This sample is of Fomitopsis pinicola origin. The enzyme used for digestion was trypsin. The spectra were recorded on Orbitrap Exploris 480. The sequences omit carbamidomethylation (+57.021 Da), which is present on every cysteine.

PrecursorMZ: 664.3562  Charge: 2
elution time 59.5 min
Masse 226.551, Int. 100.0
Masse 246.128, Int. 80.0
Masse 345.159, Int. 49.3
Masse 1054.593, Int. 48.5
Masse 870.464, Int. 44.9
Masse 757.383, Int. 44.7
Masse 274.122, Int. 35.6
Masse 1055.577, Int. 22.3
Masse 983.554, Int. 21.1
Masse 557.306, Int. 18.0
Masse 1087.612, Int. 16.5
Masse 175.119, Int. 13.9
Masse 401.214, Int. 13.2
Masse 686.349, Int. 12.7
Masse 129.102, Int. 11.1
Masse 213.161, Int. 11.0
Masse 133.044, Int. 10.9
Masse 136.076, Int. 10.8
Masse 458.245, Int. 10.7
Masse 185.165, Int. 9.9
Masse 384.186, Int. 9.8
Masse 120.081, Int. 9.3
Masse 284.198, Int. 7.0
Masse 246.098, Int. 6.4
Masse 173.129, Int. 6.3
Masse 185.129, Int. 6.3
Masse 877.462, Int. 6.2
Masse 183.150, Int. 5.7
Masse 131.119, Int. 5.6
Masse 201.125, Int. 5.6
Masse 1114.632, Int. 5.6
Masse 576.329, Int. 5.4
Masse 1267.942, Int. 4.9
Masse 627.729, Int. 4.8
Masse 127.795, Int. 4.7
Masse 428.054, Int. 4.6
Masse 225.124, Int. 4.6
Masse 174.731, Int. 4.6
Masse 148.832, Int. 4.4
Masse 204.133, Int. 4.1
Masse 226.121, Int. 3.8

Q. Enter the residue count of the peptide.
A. A total of 12 residues.

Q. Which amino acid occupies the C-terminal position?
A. Arginine, R.

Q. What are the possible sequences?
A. CIALIAEGVPER
Match probability: 0.99

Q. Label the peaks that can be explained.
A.
a_1+: 133.044
y_1+: 175.119
internal IA: 185.129
a_2+: 246.128
b_2+: 274.122
b_3+: 345.159
y_3-NH3+: 384.186
y_3+: 401.214
b_4+: 458.245
y_5+: 557.306
y_6+: 686.349
y_7+: 757.383
y_8+: 870.464
y_9+: 983.554
y_10+: 1054.593

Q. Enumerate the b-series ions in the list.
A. b2, b3 and b4.